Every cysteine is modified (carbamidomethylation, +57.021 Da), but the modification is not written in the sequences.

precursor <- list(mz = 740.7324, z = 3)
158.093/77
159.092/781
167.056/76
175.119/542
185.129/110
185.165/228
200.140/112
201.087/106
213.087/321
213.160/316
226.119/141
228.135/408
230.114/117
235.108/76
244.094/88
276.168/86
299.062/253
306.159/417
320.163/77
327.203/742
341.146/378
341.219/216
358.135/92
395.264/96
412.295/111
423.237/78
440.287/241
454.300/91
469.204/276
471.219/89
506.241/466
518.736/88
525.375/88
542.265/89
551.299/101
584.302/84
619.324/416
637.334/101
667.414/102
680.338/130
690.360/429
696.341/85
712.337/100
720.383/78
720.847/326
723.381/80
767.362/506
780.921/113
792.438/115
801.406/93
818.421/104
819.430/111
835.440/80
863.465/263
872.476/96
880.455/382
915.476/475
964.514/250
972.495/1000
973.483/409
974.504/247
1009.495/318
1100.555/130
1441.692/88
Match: LVNLLGGLPDQQGPQALAEMR
Probability: 0.99
Close rivals: none found
Modifications: none | Formula: C96H162N28O30S | Calculated mass: 2219.1732 Da | Precursor mass error: +1.0 ppm | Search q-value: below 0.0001 | Measured neutral mass: 2219.175 Da
Matched peaks: y1 +R at 175.119, y2 +M at 306.159, y4 +AE at 506.241, y5 +L at 619.324, y6 +A at 690.360, y7 +Q at 818.421, y8 +P at 915.476, y9 +G at 972.495, y10 +Q at 1100.555, y13(2+) +PDQ at 720.847, b2 +LV at 213.160, b3 +N at 327.203, b4 +L at 440.287, b7 +LGG at 667.414, y1-NH3 at 158.093, y10-NH3(2+) at 542.265, y13-NH3(2+) at 712.337, a2 at 185.165, a4 at 412.295, int AL at 185.129, int NL-CO at 200.140, int AE at 201.087, int PD at 213.087, int PQ at 226.119, int NL at 228.135, int DQ at 244.094, int PDQ at 341.146, int NLL at 341.219, int PDQQ at 469.204

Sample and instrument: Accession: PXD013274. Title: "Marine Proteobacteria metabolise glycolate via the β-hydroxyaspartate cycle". This one is from Paracoccus denitrificans PD1222. The proteins had been digested by trypsin. Acquisition was done on Q Exactive.